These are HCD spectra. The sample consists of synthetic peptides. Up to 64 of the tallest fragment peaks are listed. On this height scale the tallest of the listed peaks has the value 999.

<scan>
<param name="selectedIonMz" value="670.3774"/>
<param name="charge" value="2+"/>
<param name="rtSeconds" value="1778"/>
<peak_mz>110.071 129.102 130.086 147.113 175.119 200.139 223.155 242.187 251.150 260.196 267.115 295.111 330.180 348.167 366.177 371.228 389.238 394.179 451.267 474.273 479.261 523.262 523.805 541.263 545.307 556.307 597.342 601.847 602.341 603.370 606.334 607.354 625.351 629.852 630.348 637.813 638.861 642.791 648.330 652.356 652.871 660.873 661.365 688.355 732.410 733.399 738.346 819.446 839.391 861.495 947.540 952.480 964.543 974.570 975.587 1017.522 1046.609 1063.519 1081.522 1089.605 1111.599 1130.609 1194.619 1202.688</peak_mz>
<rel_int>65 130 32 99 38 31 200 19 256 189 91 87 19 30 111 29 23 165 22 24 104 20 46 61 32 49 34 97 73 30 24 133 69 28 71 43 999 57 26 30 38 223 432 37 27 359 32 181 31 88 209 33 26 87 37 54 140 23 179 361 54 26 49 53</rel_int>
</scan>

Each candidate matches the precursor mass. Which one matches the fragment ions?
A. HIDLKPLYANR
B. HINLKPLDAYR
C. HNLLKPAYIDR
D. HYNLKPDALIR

A (HIDLKPLYANR). Matching the b and y ions to the spectrum gives 13 for A, 6 for B, 3 for C and 3 for D.

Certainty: 99%
What each peak is: 1089.605 y9, 733.399 y6, 251.150 b2, 223.155 a2, 607.354 b5, 366.177 b3, 479.261 b4, 601.847 y10²⁺, 861.495 y7, 974.570 y8, 110.071 imm H, 1202.688 y10, 175.119 y1, 545.307 y9²⁺, 348.167 b3-H2O, 451.267 a4, 523.262 y4